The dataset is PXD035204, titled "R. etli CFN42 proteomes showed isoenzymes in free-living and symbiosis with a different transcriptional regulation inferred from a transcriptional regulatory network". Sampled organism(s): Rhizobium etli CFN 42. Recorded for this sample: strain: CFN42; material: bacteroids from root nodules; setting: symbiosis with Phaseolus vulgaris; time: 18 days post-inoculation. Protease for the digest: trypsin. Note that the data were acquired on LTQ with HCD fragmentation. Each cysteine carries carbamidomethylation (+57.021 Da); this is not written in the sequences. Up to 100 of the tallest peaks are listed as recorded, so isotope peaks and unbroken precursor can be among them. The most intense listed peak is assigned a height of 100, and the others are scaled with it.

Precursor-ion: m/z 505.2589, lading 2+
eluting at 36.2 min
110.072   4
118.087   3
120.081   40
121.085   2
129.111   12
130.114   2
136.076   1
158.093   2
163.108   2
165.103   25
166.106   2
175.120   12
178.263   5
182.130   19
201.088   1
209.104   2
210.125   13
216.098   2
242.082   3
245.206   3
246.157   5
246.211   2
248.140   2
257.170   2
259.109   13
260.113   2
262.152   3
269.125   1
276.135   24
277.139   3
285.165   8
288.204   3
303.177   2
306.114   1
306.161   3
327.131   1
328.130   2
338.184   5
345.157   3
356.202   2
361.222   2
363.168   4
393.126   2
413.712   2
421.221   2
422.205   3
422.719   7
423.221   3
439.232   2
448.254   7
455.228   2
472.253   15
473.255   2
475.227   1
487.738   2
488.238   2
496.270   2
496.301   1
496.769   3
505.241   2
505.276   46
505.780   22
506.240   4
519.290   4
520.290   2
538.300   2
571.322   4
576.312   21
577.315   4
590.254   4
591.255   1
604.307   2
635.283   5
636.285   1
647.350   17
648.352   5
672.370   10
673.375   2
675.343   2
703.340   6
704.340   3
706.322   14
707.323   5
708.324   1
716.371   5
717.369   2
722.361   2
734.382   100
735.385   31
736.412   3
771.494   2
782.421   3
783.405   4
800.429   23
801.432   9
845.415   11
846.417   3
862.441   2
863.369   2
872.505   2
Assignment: FQSAGASVSR
ID confidence: 0.99
Close rivals: none found
Mods: none; Formula: C42H68N14O15; Calculated monoisotopic mass: 1008.4989 Da; Backbone bonds with an ion: 9 of 9; Organism: Rhizobium etli; Order taken from the database: none
Ions assigned: 120.08 = imm(F), 121.09 = imm(F) iso1, 158.09 = y1-NH3+, 175.12 = y1+, 216.10 = QS internal, 248.14 = a2+, 259.11 = b2-NH3+, 260.11 = b2-NH3+ iso1, 262.15 = y2+, 276.14 = b2+, 277.14 = b2+ iso1, 345.16 = b3-H2O+, 361.22 = y3+, 363.17 = b3+, 422.72 = y9-H2O++, 423.22 = y9-H2O++ iso1, 448.25 = y4+, 519.29 = y5+, 520.29 = y5+ iso1, 576.31 = y6+, 577.32 = y6+ iso1, 647.35 = y7+, 648.35 = y7+ iso1, 716.37 = y8-H2O+, 717.37 = y8-H2O+ iso1, 734.38 = y8+, 735.39 = y8+ iso1, 845.42 = y9-NH3+, 846.42 = y9-NH3+ iso1, 862.44 = y9+